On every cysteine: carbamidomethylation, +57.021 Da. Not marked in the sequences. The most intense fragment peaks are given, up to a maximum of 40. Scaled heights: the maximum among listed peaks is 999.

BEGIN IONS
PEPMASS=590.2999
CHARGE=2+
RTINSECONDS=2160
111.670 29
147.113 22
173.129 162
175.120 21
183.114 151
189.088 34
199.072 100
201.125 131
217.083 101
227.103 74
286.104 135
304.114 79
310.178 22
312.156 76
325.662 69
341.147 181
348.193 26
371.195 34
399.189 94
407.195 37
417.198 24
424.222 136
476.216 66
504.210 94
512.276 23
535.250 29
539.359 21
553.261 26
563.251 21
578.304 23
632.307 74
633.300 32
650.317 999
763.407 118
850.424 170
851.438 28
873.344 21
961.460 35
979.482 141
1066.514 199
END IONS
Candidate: ISESLPENYK
Confidence in the match: 0.99
Modified residues: none
Precursor mass error: +2.8 ppm
Backbone bonds with an ion: 9 of 9
Protein match: CD48 antigen (CD48, P09326)
Residues whose order the peaks leave open: none
Labelled peaks: 147.113 is y1, 310.178 is y2, 424.222 is y3, 553.261 is y4, 650.317 is y5, 325.662 is y5++, 763.407 is y6, 850.424 is y7, 979.482 is y8, 1066.514 is y9, 201.125 is b2, 417.198 is b4, 407.195 is y3-NH3, 535.250 is y4-H2O, 632.307 is y5-H2O, 633.300 is y5-NH3, 961.460 is y8-H2O, 183.114 is b2-H2O, 312.156 is b3-H2O, 399.189 is b4-H2O, 512.276 is b5-H2O, 173.129 is a2, 189.088 is SE-CO internal, 199.072 is SE-H2O internal, 217.083 is SE internal, 227.103 is PE internal, 286.104 is SES-H2O internal, 304.114 is SES internal, 341.147 is PEN internal, 504.210 is PENY internal

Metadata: Biological source: Homo sapiens. The experiment used HCD for fragmentation.